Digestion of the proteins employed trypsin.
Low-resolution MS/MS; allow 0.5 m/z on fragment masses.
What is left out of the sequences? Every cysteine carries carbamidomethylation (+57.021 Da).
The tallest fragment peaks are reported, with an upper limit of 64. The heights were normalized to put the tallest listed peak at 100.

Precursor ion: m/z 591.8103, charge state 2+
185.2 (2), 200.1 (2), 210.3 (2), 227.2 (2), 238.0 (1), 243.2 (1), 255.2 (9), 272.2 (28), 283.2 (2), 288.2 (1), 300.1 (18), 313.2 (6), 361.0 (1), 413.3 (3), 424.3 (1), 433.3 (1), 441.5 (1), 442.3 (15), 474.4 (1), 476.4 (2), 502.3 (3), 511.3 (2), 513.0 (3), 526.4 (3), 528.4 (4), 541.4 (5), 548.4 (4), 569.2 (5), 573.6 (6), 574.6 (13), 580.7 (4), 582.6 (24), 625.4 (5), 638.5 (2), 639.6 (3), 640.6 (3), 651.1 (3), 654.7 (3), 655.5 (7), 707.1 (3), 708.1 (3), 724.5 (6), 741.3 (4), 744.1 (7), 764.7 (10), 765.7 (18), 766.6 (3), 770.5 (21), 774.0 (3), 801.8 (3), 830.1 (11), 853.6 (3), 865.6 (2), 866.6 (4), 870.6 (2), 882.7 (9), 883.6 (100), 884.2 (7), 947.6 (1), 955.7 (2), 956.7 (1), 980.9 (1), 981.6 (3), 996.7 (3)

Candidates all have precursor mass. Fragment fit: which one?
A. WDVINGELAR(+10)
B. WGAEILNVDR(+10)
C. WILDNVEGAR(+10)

Result: C, WILDNVEGAR(+10). Matched ions (b and y): 3 for A, 6 for B and 13 for C.

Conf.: high
Peaks accounted for:
| m/z | ion |
|---|---|
| 185.2 | y1 |
| 313.2 | y3 |
| 442.3 | y4 |
| 541.4 | y5 |
| 655.5 | y6 |
| 770.5 | y7 |
| 883.6 | y8 |
| 996.7 | y9 |
| 300.1 | b2 |
| 413.3 | b3 |
| 528.4 | b4 |
| 741.3 | b6 |
| 865.6 | y8-H2O |
| 625.4 | b5-NH3 |
| 724.5 | b6-NH3 |
| 853.6 | b7-NH3 |
| 981.6 | b9-NH3 |
| 272.2 | a2 |
| 582.6 | prec-H2O^2 |